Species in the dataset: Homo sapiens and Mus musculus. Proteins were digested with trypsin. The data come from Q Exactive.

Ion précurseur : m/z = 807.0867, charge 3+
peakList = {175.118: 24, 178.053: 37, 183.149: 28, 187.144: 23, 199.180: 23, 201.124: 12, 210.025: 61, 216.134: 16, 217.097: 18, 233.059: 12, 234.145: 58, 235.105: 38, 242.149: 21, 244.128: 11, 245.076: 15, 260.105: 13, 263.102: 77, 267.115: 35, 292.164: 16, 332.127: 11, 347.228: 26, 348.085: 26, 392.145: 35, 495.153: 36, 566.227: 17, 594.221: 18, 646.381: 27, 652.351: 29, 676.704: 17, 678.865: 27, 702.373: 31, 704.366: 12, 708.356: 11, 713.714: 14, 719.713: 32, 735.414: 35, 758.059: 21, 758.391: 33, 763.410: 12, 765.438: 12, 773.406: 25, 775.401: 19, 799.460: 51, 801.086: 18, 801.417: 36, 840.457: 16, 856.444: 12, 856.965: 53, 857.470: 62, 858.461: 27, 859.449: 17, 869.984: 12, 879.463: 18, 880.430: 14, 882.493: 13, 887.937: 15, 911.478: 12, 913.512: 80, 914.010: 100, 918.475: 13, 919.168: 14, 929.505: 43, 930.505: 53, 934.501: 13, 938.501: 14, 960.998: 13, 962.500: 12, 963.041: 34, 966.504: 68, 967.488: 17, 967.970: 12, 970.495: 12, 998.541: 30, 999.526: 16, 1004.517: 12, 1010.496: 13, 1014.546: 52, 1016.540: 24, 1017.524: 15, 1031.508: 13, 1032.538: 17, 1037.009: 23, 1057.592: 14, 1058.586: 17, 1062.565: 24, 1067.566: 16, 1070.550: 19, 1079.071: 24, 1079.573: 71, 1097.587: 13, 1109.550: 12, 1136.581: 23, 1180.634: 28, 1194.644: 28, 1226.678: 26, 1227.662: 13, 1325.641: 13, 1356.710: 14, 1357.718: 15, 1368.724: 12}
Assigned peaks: y16(2+) iso1 914.010, y16(2+) 913.512, b2 263.102, y15(2+) iso1 857.470, y2 234.145, y15(2+) 856.965, y9 1014.546, y14(2+) 799.460, a2 235.105, p-17(3+) 801.417, b4 495.153, y13(2+) 735.414, b3 392.145, y17(2+) 963.041, y20(3+) iso1 758.391, y19(3+) 719.713, y6 646.381, y8 858.461, y12(2+) 678.865, int. DEC 348.085, y3 347.228, y19(2+) 1079.071, y20(2+) 1136.581, b18(2+) 1037.009, y20(3+) 758.059, y19-17(2+) 1070.550, b5 594.221, p-18(3+) 801.086, a5 566.227, y18(3+) 676.704, y2-18 216.134, y8-18 840.457, y12 iso1 1357.718, y12 1356.710, int. ECV 332.127
Candidate peptides:
* FDECVLDKLGWVRPDLGELSK - 99%
Modified residues: none
Error: +5.3 ppm
Intensity explained: 47%
Backbone bonds with an ion: 14 of 20
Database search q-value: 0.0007
Protein's organism: Homo sapiens
Measured neutral mass: 2418.238 Da